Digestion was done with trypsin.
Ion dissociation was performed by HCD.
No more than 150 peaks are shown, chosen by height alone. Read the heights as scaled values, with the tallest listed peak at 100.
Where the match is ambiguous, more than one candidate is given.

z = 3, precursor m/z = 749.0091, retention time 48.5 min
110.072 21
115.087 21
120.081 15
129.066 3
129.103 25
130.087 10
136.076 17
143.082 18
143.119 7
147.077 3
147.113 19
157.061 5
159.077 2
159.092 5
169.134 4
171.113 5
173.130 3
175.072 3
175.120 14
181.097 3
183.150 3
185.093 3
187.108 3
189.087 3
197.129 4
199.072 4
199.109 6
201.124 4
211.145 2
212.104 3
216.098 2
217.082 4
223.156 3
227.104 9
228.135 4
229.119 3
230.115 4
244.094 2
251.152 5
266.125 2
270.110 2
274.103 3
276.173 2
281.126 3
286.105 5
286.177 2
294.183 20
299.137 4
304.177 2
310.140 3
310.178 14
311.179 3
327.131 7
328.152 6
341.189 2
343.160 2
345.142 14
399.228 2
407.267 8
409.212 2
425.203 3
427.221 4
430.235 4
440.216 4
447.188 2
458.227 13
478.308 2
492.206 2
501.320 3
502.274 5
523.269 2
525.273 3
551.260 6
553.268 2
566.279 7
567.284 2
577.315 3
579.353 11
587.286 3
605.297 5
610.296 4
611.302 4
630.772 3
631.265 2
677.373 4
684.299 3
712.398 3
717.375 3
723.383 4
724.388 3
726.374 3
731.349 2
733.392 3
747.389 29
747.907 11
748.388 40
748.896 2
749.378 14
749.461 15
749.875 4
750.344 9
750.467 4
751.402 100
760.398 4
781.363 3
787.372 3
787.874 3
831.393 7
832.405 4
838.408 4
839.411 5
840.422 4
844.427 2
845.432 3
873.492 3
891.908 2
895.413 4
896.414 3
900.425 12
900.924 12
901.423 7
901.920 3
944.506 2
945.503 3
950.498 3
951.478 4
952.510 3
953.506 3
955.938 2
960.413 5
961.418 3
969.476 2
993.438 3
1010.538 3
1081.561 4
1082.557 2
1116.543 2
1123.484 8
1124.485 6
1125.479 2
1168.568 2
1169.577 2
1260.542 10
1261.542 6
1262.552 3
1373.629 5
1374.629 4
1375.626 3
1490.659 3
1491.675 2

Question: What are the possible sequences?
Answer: AASSEPETVLHYEFMQDYK (very high)

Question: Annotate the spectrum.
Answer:
mz,ion
129.103,y1-H2O
115.087,a2
110.072,Imm-H
147.113,y1
143.082,b2
136.076,Imm-Y
120.081,Imm-F
310.178,y2
900.425,y14++
900.924,y14++ iso1
130.087,y1-NH3
1260.542,y9
1123.484,y8
901.423,y14++ iso2
1124.485,y8 iso1
328.152,PET internal
1261.542,y9 iso1
960.413,y7
1373.629,y10
1374.629,y10 iso1
230.115,b3
299.137,b4-H2O
427.221,PETV internal
425.203,y3
310.140,PET-H2O internal
1375.626,y10 iso2
212.104,b3-H2O
1262.552,y9 iso2
311.179,y2 iso1
787.874,y12++ iso1
787.372,y12++
684.299,y5
147.077,y2-NH3++
630.772,y9++
781.363,b14++
901.920,y14++ iso3
961.418,y7 iso1
1125.479,y8 iso2
955.938,y15-H2O++
553.268,y4
891.908,y14-NH3++

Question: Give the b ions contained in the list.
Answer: b2, b3 and b14.

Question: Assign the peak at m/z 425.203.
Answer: The signal at m/z 425.203 is annotated y3: the last 3 residues (DYK), charge 1+.

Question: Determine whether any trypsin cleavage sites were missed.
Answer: Missed sites: 0.